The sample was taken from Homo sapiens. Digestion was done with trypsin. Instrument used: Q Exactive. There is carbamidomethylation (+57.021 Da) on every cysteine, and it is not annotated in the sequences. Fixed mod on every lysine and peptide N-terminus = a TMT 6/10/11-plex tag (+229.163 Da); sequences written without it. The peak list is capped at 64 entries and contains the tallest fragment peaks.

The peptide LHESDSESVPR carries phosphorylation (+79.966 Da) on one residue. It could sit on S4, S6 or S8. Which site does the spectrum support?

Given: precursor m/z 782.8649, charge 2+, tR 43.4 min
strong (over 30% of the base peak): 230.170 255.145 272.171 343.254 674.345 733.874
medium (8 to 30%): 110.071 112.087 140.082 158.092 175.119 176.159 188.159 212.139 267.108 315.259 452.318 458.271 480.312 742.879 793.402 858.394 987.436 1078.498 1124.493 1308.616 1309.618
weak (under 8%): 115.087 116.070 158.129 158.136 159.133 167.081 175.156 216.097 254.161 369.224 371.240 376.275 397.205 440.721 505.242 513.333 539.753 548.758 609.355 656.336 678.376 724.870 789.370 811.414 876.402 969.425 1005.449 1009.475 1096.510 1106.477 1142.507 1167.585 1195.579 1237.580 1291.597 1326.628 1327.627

Modified at S4: LHES[Phospho]DSESVPR. The modification must be on S4, not on S6, to fit y6 at 674.345 and y7 at 789.370. S4 accounts for y4 at 458.271, y6 at 674.345 and y7 at 789.370, which S8 cannot do.

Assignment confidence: 0.99
Fragment assignments: 175.119 (y1), 272.171 (y2), 371.240 (y3), 458.271 (y4), 674.345 (y6), 789.370 (y7), 343.254 (b1), 480.312 (b2), 609.355 (b3), 158.092 (y1-NH3), 254.161 (y2-H2O), 255.145 (y2-NH3), 656.336 (y6-H2O), 858.394 (y8-H3PO4), 987.436 (y9-H3PO4), 1124.493 (y10-H3PO4), 678.376 (b4-H3PO4), 793.402 (b5-H3PO4), 397.205 (b5-H3PO4^2), 440.721 (b6-H3PO4^2), 1009.475 (b7-H3PO4), 505.242 (b7-H3PO4^2), 1096.510 (b8-H3PO4), 548.758 (b8-H3PO4^2), 1195.579 (b9-H3PO4), 315.259 (a1), 452.318 (a2), 733.874 (precursor-H3PO4^2), 267.108 (int(HE)), 110.071 (imm(H)), 112.087 (imm(R-NH3)), 230.170 (tag ion)